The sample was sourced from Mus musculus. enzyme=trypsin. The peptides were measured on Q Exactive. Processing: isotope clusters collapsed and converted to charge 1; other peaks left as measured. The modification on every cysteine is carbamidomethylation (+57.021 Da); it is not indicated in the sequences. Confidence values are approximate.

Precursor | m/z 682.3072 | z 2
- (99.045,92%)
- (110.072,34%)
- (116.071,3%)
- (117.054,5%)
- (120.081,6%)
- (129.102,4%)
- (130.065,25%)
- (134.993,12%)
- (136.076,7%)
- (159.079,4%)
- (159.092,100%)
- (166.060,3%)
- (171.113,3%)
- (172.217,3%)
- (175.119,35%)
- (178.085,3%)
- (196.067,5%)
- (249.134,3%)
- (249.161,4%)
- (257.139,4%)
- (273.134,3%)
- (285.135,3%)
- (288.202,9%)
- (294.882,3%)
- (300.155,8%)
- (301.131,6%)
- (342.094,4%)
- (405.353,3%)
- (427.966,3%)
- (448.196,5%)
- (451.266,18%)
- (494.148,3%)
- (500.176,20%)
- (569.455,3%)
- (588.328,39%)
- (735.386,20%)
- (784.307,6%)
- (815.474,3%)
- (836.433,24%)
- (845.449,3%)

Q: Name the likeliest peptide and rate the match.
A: [Gln->pyro-Glu]-QDDWTFHYLR
Est. probability: 99%

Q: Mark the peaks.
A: 110.072 immonium H; 120.081 immonium F; 136.076 immonium Y; 159.092 immonium W; 175.119 y1; 257.139 int(FH-28); 273.134 int(HY-28); 285.135 int(FH); 288.202 y2; 301.131 int(HY); 342.094 b3; 448.196 int(FHY); 451.266 y3; 588.328 y4; 735.386 y5; 836.433 y6